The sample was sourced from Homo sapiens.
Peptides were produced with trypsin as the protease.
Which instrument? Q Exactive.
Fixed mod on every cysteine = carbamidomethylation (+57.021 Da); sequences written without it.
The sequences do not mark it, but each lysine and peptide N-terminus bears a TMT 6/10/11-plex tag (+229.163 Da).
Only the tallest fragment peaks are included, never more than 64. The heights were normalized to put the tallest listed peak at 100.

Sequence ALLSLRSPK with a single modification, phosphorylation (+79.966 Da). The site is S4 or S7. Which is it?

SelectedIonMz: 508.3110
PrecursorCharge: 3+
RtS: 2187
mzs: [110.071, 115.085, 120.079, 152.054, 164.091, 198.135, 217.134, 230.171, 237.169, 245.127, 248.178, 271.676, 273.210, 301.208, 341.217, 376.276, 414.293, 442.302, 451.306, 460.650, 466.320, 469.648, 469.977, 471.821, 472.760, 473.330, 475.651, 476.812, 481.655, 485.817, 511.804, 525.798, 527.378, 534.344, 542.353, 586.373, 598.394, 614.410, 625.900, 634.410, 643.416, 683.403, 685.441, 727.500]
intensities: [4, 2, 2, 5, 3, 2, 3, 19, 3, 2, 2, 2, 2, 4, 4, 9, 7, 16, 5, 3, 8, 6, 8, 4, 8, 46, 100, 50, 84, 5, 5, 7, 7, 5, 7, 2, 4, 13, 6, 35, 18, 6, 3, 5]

The modified residue is S7: ALLSLRS(+79.97)PK. The assignment to S7 agrees with b6++ at 442.302, b4 at 614.410 and b5 at 727.500, while the assignment to S4 does not.

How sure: firm, 99%
Assignments:
* 230.171 = intact tag
* 237.169 = y2++
* 273.210 = a1
* 301.208 = b1
* 376.276 = y1
* 414.293 = b2
* 442.302 = b6++
* 473.330 = y2
* 475.651 = prec-H3PO4+++
* 476.812 = b7-H3PO4++
* 525.798 = b7++
* 527.378 = b3
* 542.353 = y3-H3PO4
* 614.410 = b4
* 727.500 = b5